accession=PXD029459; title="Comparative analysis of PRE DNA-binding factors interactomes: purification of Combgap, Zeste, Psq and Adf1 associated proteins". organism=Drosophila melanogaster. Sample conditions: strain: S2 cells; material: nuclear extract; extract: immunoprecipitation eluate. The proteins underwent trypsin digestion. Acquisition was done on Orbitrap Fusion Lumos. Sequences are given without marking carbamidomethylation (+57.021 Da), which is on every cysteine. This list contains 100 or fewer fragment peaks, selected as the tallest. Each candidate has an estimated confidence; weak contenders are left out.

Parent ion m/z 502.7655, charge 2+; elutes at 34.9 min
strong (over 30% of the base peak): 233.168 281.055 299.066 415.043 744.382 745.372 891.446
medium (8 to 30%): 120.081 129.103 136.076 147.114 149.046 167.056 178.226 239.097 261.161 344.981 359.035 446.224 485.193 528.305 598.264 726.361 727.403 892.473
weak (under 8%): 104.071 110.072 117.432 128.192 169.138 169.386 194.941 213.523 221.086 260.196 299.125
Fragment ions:
- y1, 147.114
- y2, 260.196
- y4, 528.305
- y6, 744.382
- y7, 891.446
- y7^2+, 446.224
- b2, 261.161
- y1-18, 129.103
- y6-18, 726.361
- a2, 233.168
- imm(H), 110.072
- imm(F), 120.081
Best hit: LFTDHMLK
Confidence: 0.95
Molecular formula: C46H73N11O12S
Precursor mass error: +0.4 ppm
Intensity explained: 39%
Backbone bonds with an ion: 5 of 7
Observed mass: 1003.516 Da
Order taken from the database: T3-D4, H5-M6